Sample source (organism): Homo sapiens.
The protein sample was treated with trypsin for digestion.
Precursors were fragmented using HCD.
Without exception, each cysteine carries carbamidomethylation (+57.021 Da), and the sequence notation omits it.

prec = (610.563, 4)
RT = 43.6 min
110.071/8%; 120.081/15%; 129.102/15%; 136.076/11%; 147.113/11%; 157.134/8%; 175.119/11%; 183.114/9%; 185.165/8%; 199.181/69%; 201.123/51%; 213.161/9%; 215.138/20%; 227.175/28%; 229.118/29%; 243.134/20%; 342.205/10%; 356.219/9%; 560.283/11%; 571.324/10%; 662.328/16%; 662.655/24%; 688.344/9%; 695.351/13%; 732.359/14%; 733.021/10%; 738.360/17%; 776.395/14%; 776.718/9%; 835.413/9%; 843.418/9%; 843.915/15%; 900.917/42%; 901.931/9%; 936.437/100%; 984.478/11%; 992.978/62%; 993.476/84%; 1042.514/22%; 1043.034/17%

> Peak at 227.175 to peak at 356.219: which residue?
The gap comes to 129.044. The residue that fits is glutamate (E), residue mass 129.043.

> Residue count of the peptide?
20 residues.

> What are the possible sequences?
LLEVLADLDRAHEEFQQQER
ID confidence: confident, 99%

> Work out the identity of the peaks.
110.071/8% Imm-H; 120.081/15% Imm-F; 129.102/15% ?; 136.076/11% ?; 147.113/11% ?; 157.134/8% ?; 175.119/11% y1; 183.114/9% ?; 185.165/8% VL-CO internal; 199.181/69% a2; 201.123/51% EV-CO internal; 213.161/9% VL internal; 215.138/20% LE-CO internal; 227.175/28% b2; 229.118/29% EV internal; 243.134/20% LE internal; 342.205/10% LEV internal; 356.219/9% b3; 560.283/11% y4; 571.324/10% ?; 662.328/16% y16(3+); 662.655/24% ?; 688.344/9% y5; 695.351/13% y17(3+); 732.359/14% ?; 733.021/10% ?; 738.360/17% y18(3+); 776.395/14% ?; 776.718/9% ?; 835.413/9% y6; 843.418/9% y13(2+); 843.915/15% y13(2+) M+1; 900.917/42% y14(2+); 901.931/9% ?; 936.437/100% y15(2+); 984.478/11% y16-NH3(2+); 992.978/62% y16(2+); 993.476/84% y16(2+) M+1; 1042.514/22% y17(2+); 1043.034/17% ?